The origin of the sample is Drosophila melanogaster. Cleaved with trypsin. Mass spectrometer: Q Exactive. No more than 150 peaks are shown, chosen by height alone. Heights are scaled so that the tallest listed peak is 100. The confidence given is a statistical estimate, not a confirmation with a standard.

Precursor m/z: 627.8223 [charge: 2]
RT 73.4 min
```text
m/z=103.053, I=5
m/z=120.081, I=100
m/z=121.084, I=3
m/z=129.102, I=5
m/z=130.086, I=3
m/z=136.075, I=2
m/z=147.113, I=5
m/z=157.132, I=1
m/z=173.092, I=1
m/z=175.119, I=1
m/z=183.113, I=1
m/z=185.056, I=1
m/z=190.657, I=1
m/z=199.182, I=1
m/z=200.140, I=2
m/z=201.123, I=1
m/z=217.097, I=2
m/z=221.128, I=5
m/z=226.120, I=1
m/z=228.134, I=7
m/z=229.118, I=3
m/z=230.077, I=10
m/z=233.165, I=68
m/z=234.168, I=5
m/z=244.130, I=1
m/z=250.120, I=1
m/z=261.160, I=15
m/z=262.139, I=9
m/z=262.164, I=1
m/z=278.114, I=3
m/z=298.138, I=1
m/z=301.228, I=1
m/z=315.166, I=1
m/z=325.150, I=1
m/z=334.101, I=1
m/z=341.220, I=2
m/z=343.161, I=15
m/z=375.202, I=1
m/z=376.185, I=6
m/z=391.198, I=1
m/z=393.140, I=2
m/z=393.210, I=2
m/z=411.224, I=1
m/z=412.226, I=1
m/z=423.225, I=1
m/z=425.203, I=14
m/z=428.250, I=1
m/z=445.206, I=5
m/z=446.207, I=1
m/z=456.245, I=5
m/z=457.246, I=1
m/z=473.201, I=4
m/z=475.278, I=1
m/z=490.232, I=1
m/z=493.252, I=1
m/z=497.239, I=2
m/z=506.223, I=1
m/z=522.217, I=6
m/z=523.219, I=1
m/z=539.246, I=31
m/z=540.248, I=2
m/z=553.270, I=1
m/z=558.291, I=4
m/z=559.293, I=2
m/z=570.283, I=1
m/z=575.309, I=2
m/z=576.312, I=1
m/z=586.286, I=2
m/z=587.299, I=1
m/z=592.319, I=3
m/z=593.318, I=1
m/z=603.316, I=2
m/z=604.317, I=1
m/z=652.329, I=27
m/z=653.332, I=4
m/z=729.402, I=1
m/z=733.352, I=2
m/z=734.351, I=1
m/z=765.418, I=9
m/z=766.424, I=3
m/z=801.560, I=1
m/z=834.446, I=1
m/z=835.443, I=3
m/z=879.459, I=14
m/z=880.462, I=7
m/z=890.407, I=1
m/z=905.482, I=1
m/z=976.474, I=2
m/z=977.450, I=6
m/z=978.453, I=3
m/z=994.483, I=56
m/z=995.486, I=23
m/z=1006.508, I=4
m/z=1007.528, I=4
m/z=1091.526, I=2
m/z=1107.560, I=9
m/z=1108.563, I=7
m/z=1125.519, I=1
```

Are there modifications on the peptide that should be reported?
None to report.

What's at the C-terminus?
Lysine (K)

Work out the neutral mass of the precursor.
The value is 1253.630 Da, the product of (m/z − 1.00728) and 2.

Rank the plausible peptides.
  FLDNLINYDK: confident

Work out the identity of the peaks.
120.08 [imm(F)] | 233.17 [a2] | 994.48 [y8] | 539.25 [y4] | 652.33 [y5] | 995.49 [y8 M+1] | 343.16 [int. LDN] | 261.16 [b2] | 879.46 [y7] | 425.20 [y3] | 230.08 [int. DN] | 1107.56 [y9] | 262.14 [y2] | 765.42 [y6] | 880.46 [y7 M+1] | 1108.56 [y9 M+1] | 228.13 [int. NL] | 977.45 [y8-NH3] | 376.19 [b3] | 522.22 [y4-NH3] | 234.17 [a2 M+1] | 456.25 [int. LDNL] | 129.10 [y1-H2O] | 147.11 [y1] | 653.33 [y5 M+1] | 473.20 [b4-NH3] | 278.11 [int. NY] | 121.08 [imm(F) M+1] | 130.09 [y1-NH3] | 766.42 [y6 M+1] | 229.12 [int. LD] | 978.45 [y8-NH3 M+1] | 393.14 [int. NYD] | 341.22 [int. NLI] | 200.14 [int. NL-CO] | 540.25 [y4 M+1] | 136.08 [imm(Y)] | 603.32 [b5] | 976.47 [b8-NH3] | 586.29 [b5-NH3] | 250.12 [int. NY-CO] | 201.12 [int. LD-CO] | 391.20 [int. INY] | 506.22 [int. INYD] | 490.23 [b4] | 244.13 [y2-H2O] | 604.32 [b5 M+1] | 523.22 [y4-NH3 M+1] | 262.16 [b2 M+1] | 457.25 [int. LDNL M+1]

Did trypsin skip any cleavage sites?
None.

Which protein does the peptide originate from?
Male fertility factor kl5 (kl-5, Q5LJN5), residues 3293 to 3302.